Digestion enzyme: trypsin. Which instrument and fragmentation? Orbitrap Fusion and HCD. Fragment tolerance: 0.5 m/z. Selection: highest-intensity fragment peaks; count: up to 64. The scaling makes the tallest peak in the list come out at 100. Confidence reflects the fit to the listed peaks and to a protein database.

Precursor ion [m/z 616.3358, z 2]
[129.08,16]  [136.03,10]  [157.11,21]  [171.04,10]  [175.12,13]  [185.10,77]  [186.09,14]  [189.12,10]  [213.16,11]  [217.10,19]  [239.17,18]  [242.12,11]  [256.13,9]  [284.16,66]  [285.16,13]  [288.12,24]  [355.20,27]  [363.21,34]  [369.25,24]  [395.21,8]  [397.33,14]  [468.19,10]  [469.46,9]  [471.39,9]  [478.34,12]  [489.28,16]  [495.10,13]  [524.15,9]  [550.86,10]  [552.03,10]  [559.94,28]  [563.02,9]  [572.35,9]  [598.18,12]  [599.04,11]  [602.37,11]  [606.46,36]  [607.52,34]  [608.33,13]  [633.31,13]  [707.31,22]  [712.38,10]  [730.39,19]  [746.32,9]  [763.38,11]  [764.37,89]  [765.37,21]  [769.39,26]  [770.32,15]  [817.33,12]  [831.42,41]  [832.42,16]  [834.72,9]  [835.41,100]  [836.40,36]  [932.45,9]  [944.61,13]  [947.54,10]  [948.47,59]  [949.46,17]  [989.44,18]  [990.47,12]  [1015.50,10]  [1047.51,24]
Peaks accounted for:
y1: 175.12
y3: 363.21
y4: 478.34
y6: 606.46
y7: 707.31
y8: 764.37
y9: 835.41
y10: 948.47
y11: 1047.51
y12++: 559.94
b2: 185.10
b3: 284.16
b4: 397.33
b5: 468.19
y8-H2O: 746.32
y9-H2O: 817.33
a3: 256.13
a4: 369.25
a2 or y1-H2O: 157.11
y8 M+1: 765.37
y9 M+1: 836.40
y10 M+1: 949.46
Interpretation: IAVIAGTGAN[Deamidated]STR
ID confidence: 98%
Mods: deamidation on N10
Molecular formula: C51H90N16O19
Mass error: +0.2 ppm
Matched intensity: 55%
Bond coverage: 10 of 12
Precursor neutral mass: 1230.657 Da